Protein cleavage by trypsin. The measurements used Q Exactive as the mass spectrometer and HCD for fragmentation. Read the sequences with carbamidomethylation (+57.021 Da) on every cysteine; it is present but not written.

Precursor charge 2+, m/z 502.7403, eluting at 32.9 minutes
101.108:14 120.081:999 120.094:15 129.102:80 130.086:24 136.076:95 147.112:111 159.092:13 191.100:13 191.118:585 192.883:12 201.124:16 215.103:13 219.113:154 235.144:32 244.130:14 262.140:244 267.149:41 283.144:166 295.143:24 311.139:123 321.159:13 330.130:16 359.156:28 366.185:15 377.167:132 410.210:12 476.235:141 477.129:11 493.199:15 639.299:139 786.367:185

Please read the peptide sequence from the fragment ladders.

At charge 2+, a precursor m/z of 502.7403 gives a neutral mass of 1003.466 Da.

Beginning at water plus a proton (19.018), read the y ions from the C-terminus:
y1 147.112: +128.094 = K
y2 262.140: +115.028 = D
y3 377.167: +115.027 = D
y4 476.235: +99.068 = V
y5 639.299: +163.064 = Y
y6 786.367: +147.068 = F
Remaining mass between the last y ion and MH+: 218.11 = maybe A + F; order not shown

b ions read from the N-terminal end; the starting point is a proton (1.007):
b2 219.113: +218.106 = maybe A + F; order not shown
b3 366.185: +147.072 = F

From these steps alone: (218.106 Da)FYVDDK.

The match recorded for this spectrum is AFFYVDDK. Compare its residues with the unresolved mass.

AF weighs 218.106, for the gap of 218.106.
Its calculated mass is 1003.465 Da, and the precursor gives 1003.466.

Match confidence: 0.99
Explained peaks: 101.108 imm(K), 120.081 imm(F), 129.102 y1-H2O, 130.086 y1-NH3, 136.076 imm(Y), 147.112 y1, 191.118 a2, 215.103 int VD, 219.113 b2, 244.130 y2-H2O, 262.140 y2, 267.149 int FF-CO, 283.144 int FY-CO, 295.143 int FF, 311.139 int FY, 330.130 int VDD, 359.156 y3-H2O, 366.185 b3, 377.167 y3, 410.210 int FYV, 476.235 y4, 639.299 y5, 786.367 y6